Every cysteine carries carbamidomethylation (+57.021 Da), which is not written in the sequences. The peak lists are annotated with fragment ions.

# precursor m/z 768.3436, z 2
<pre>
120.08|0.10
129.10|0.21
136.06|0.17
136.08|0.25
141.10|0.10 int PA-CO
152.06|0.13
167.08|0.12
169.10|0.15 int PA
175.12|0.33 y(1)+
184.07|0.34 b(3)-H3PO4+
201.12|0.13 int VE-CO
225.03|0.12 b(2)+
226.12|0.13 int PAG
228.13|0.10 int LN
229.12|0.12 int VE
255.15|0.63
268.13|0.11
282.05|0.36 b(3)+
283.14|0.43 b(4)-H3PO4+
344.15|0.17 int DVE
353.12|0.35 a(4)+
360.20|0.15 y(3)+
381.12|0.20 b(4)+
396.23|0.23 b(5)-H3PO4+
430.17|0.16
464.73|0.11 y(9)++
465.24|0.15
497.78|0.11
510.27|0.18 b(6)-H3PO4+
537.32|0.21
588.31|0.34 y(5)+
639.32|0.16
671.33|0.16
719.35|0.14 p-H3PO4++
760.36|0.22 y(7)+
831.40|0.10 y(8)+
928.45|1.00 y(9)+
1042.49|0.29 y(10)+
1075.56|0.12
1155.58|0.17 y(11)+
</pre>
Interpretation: S[+79.9663]GGVLNPAGDVEQGR
Reliability: 99%
Mods: phosphorylation on S1 | Monoisotopic mass: 1534.6777 Da | Mass error: -3.3 ppm | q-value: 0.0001

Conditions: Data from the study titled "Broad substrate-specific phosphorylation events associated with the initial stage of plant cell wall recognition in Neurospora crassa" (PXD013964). The sample material stems from Neurospora crassa. The sample: strain: FGSC 2489; genotype: wild type; medium: Vogel's salts, pre-grown on 2% sucrose; treatment: cellobiose; dose: 0.5%; time: 2 minute; extract: IMAC phosphopeptide enrichment. Digested with trypsin. Spectra were acquired on Q Exactive.